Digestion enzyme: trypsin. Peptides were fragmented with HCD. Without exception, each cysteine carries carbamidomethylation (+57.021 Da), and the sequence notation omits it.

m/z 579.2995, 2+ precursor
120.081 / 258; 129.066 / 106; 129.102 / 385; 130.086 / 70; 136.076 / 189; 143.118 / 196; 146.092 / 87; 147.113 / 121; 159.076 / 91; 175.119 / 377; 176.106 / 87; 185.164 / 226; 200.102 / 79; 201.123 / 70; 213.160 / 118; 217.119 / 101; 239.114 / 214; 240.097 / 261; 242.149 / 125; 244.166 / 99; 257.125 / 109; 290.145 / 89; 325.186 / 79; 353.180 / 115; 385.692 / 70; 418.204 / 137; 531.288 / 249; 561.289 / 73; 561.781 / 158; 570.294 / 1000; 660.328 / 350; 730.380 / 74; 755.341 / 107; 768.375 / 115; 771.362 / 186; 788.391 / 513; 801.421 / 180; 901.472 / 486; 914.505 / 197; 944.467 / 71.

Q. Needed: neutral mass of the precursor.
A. 1156.584 Da. Working: subtract the proton mass 1.00728 from the m/z, then multiply by 2.

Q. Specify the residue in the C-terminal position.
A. The residue is arginine (R).

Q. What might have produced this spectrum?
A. QQIQELQDR (confidence 0.99)

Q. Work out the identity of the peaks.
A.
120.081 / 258 n/a; 129.066 / 106 n/a; 129.102 / 385 n/a; 130.086 / 70 n/a; 136.076 / 189 n/a; 143.118 / 196 n/a; 146.092 / 87 n/a; 147.113 / 121 n/a; 159.076 / 91 n/a; 175.119 / 377 y(1); 176.106 / 87 n/a; 185.164 / 226 n/a; 200.102 / 79 n/a; 201.123 / 70 n/a; 213.160 / 118 n/a; 217.119 / 101 n/a; 239.114 / 214 b(2)-H2O; 240.097 / 261 b(2)-NH3; 242.149 / 125 internal QI; 244.166 / 99 n/a; 257.125 / 109 b(2); 290.145 / 89 y(2); 325.186 / 79 n/a; 353.180 / 115 b(3)-NH3; 385.692 / 70 y(6)-H2O²⁺; 418.204 / 137 y(3); 531.288 / 249 y(4); 561.289 / 73 n/a; 561.781 / 158 n/a; 570.294 / 1000 prec-H2O²⁺; 660.328 / 350 y(5); 730.380 / 74 n/a; 755.341 / 107 n/a; 768.375 / 115 n/a; 771.362 / 186 y(6)-NH3; 788.391 / 513 y(6); 801.421 / 180 n/a; 901.472 / 486 y(7); 914.505 / 197 n/a; 944.467 / 71 n/a.

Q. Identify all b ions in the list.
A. b2.